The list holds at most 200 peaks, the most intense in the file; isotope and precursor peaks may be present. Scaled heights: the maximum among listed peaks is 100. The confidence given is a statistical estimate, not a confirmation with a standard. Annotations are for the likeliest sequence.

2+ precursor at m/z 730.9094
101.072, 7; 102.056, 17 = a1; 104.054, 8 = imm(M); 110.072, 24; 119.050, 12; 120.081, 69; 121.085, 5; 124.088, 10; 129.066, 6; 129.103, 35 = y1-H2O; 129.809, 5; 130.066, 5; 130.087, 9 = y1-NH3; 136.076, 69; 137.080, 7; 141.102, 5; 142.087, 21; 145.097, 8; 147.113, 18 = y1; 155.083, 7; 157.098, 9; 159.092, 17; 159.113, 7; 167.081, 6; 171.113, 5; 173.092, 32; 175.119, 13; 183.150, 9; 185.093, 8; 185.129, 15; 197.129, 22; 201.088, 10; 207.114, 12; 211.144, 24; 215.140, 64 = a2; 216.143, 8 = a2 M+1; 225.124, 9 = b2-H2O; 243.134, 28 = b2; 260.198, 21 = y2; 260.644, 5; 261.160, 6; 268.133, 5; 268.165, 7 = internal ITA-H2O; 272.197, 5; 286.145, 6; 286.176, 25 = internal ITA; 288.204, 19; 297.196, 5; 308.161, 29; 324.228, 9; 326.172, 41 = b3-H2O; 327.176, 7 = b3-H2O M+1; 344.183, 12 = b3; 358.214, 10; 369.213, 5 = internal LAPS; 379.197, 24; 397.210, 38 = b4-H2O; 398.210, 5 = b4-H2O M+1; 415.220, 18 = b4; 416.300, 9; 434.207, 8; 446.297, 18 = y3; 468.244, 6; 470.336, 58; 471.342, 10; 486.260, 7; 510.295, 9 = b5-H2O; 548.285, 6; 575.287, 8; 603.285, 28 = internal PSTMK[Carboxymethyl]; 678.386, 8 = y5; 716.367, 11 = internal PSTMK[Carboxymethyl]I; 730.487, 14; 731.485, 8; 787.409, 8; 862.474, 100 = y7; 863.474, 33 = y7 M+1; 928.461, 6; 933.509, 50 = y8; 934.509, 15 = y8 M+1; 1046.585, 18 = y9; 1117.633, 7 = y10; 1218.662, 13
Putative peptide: EITALAPSTMK[Carboxymethyl]IK (moderate)

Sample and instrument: Sample: Homo sapiens. The sample: material: primary hepatic stellate cells; treatment: vehicle (PBS); time: 2 h; extract: anti-His tag co-immunoprecipitation. The sample was digested using trypsin. The measurements used Orbitrap Fusion as the mass spectrometer and HCD for fragmentation.